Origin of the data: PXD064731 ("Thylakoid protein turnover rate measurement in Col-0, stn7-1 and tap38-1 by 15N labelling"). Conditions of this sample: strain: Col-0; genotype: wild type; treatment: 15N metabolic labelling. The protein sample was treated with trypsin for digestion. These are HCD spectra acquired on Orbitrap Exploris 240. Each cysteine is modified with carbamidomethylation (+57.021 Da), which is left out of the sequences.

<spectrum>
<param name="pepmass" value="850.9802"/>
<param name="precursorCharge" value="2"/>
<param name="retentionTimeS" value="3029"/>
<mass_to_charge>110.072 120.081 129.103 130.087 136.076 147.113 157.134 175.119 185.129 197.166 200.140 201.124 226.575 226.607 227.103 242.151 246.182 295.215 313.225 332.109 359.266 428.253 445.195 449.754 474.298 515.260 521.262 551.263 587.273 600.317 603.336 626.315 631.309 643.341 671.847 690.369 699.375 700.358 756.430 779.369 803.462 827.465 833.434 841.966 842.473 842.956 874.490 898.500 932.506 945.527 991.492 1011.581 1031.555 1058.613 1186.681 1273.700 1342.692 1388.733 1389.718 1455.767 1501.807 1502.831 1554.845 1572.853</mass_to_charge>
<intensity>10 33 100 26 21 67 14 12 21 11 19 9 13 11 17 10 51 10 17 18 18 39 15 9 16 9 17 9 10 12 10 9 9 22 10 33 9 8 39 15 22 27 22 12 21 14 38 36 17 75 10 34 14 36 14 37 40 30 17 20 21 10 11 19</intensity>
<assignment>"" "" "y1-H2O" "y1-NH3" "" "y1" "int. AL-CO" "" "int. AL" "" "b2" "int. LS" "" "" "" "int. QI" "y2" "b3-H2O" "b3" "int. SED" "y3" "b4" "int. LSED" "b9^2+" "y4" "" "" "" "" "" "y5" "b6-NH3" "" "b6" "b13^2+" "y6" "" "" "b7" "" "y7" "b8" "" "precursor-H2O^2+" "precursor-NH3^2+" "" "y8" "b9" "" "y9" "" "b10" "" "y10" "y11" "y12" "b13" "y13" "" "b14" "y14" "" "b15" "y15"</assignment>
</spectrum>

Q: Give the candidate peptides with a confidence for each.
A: KALDSQIAALSEDIVK
How sure: 99%
Other contenders: none found

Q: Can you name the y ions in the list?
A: y1, y2, y3, y4, y5, y6, y7, y8, y9, y10, y11, y12, y13, y14 and y15.

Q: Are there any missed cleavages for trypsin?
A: The sequence shows 1: after K1.